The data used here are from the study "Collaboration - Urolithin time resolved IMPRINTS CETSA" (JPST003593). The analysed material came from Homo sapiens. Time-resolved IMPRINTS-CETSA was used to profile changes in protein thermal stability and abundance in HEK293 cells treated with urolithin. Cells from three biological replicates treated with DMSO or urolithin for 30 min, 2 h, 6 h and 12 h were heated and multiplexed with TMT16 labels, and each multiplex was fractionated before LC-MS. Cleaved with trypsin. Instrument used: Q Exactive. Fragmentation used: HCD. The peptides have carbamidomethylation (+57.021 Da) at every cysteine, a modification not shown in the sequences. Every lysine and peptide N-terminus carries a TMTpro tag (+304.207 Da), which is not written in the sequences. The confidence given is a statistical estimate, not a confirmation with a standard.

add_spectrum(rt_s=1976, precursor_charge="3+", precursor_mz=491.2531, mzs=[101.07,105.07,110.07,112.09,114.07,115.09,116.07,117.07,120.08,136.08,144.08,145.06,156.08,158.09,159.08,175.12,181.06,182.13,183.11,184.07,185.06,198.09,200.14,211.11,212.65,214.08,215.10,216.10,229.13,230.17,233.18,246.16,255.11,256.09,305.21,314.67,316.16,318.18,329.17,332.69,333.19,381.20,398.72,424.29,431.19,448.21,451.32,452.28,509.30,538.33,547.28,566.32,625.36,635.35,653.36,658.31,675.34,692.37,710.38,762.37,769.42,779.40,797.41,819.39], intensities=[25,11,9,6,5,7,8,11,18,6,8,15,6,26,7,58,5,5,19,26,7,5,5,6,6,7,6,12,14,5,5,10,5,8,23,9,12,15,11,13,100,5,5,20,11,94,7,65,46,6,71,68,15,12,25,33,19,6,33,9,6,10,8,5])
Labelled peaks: y1+ +R (175.12), y2+ +A (246.16), y3+ +S (333.19), y4+ +D (448.21), y5+ +V (547.28), y6+ +Q (675.34), y7+ +S (762.37), y8+ +G (819.39), b1+ +F (452.28), b2+ +G (509.30), b3+ +G (566.32), b4+ +S (653.36), b5+ +G (710.38), b6+ +S (797.41), y1-NH3+ (158.09), y2-NH3+ (229.13), y3-NH3+ (316.16), y4-NH3+ (431.19), y4-NH3++ (216.10), y6-NH3+ (658.31), y6-H2O++ (329.17), b4-H2O+ (635.35), b5-H2O+ (692.37), b6-H2O+ (779.40), a1+ (424.29), a3+ (538.33), a4+ (625.36), a6+ (769.42), int GS-CO (117.07), int GS (145.06), int SA (159.08), int VD (215.10), imm Q (101.07), imm R-NH3 (112.09), imm F (120.08), tag ion (305.21)
Ranked matches:
1) FGGSGSQVDSAR (confidence 99%)
Mods: only the fixed ones
Elemental formula: C55[13C]7H99N17[15N]2O22
Monoisotopic mass: 1470.7388 Da
Intensity explained: 80%
Precursor neutral mass: 1470.737 Da
Residues whose order the peaks leave open: none